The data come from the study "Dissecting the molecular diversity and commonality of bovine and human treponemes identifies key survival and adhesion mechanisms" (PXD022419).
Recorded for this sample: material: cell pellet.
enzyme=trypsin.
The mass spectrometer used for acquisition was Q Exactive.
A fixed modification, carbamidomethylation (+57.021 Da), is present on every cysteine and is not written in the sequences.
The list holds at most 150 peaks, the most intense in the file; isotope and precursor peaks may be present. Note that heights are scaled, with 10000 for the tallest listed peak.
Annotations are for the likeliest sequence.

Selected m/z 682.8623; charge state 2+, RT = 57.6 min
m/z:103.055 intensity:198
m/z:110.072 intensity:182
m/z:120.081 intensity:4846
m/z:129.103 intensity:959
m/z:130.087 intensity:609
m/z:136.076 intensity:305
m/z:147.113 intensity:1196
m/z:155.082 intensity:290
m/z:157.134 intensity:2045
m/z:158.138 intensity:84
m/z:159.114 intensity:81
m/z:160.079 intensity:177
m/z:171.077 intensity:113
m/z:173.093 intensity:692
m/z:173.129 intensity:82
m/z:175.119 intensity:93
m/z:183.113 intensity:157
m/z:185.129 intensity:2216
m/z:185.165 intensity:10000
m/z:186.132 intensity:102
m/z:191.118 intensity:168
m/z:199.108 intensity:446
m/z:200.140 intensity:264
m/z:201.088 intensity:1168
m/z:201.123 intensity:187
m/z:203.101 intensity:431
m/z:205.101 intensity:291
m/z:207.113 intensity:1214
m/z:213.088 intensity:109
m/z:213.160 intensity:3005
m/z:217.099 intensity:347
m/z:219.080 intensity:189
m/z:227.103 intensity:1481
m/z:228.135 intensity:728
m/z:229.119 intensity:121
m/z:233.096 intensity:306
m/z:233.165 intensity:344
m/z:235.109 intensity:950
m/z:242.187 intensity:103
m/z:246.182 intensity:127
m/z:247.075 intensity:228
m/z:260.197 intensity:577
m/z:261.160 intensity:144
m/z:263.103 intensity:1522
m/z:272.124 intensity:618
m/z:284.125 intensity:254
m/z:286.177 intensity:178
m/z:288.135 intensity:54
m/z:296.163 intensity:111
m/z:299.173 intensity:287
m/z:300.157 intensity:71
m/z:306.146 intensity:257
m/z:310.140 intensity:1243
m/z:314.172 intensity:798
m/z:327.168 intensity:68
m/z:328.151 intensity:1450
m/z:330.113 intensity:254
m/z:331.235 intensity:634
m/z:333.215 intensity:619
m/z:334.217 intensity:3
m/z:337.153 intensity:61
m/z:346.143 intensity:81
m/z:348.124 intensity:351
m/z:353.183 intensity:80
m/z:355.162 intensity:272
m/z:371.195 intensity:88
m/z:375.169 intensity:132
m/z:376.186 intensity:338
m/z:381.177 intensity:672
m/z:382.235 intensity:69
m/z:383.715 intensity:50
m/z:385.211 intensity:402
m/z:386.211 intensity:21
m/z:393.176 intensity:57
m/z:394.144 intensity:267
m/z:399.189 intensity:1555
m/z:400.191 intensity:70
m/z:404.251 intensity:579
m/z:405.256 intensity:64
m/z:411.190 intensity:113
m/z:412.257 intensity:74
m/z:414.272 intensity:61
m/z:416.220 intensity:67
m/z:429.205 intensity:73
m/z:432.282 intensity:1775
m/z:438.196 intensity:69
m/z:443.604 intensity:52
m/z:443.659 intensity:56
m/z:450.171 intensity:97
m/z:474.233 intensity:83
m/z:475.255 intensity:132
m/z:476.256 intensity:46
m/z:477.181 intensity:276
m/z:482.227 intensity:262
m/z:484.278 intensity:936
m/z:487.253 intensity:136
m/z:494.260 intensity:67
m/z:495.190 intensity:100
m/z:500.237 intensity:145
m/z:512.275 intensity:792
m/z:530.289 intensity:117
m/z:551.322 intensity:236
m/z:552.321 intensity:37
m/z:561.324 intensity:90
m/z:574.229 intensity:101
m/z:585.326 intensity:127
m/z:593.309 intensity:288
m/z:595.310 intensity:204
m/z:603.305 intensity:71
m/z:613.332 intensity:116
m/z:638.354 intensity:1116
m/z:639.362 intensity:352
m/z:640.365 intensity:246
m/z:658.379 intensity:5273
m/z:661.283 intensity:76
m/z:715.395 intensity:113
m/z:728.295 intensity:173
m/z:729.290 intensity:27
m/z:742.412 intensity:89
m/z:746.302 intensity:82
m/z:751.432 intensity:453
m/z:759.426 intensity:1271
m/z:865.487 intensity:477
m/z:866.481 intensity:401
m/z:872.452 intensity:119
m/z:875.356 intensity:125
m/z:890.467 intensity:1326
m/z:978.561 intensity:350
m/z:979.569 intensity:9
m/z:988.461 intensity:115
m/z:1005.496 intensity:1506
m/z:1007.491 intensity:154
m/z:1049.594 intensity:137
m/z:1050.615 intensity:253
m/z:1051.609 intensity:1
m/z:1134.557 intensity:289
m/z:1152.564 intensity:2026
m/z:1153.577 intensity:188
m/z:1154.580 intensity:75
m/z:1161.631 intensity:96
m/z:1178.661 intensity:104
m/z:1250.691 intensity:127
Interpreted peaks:
ion	m/z
a2+	185.165
y6+	658.379
imm F	120.081
b2+	213.160
y10+	1152.564
y4+	432.282
internal-PETA	399.189
internal-FD	263.103
y9+	1005.496
internal-PE	227.103
internal-TPE	328.151
y8+	890.467
y7+	759.426
internal-TPE-H2O	310.140
y1+	147.113
y1-H2O+	129.103
internal-FD-CO	235.109
internal-PETAL	512.275
internal-TA	173.093
y3+	331.235
y1-NH3+	130.087
y2+	260.197
internal-TP	199.108
internal-DMT	348.124
internal-IF-CO	233.165
internal-IFD	376.186
internal-MT	233.096
internal-MT-CO	205.101
internal-TA-H2O	155.082
y10-H2O+	1134.557
internal-FDM	394.144
internal-DMT-H2O	330.113
internal-DM	247.075
internal-DM-CO	219.080
y10+ isotope	1153.577
internal-TAL	286.177
internal-IF	261.160
b4+	475.255
y8-H2O+	872.452
y9-NH3+	988.461
y2-H2O+	242.187
internal-FDMT	495.190
y5+	561.324
y10+ 2nd isotope	1154.580
internal-PETA isotope	400.191
y4-H2O+	414.272
b4+ isotope	476.256
Call: VIFDMTPETALK (almost certain, 99%)
Precursor mass error: +3.2 ppm
Intensity explained: 66%
Residues whose order the peaks leave open: V1-I2
Apparently also in the isolation window: LAEALNISFASVK, 2+, precursor 681.89. Ions: b2+ 185.129, y2+ 246.182, b3+ 314.172, y3+ 333.215, b4+ 385.211, y4+ 404.251, y5+ 551.322, y6+ 638.354, y7+ 751.432, y9+ 978.561, y10+ 1049.594